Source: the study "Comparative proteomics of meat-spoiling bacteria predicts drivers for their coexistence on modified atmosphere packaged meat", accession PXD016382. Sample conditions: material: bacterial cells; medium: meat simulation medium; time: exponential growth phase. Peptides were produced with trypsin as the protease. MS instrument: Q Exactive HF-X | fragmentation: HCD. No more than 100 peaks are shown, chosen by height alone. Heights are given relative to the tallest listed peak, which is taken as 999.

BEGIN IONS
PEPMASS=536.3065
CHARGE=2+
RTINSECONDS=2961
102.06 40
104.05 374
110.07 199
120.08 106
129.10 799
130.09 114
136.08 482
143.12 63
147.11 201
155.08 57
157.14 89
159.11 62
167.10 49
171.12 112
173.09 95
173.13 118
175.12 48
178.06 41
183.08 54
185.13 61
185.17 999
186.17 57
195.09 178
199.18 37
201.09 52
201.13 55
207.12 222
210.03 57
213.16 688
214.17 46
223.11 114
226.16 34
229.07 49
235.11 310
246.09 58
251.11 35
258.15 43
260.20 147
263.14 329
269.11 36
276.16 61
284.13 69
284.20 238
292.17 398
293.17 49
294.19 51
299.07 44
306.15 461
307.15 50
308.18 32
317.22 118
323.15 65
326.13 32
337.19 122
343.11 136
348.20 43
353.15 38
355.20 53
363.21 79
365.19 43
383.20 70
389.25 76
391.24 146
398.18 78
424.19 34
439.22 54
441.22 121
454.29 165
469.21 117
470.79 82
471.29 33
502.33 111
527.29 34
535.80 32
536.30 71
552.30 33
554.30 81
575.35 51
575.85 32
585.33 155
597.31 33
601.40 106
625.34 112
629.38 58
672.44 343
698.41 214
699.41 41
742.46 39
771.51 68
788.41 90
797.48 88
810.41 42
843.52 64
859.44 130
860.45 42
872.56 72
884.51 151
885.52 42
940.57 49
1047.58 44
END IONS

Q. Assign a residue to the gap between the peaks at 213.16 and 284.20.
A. Spacing 71.04 -> alanine (A), residue mass 71.04.

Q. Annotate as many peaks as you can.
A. y(2) 263.14, y(3) 391.24, y(4) 554.30, y(5) 625.34, y(6) 788.41, y(7) 859.44, b(2) 213.16, b(3) 284.20, y(4)-H2O 536.30, a(2) 185.17, int(AYA) 306.15, int(LAY) 348.20, int(AYK) 363.21, int(YAY) 398.18, int(AYAY) 469.21, F immonium 120.08, Y immonium 136.08, a(2) isotope 186.17, b(2) isotope 214.17, int(AYA) isotope 307.15, y(7) isotope 860.45

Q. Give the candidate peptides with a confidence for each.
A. VLAYAYKPF (99%)

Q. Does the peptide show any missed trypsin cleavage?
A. Zero.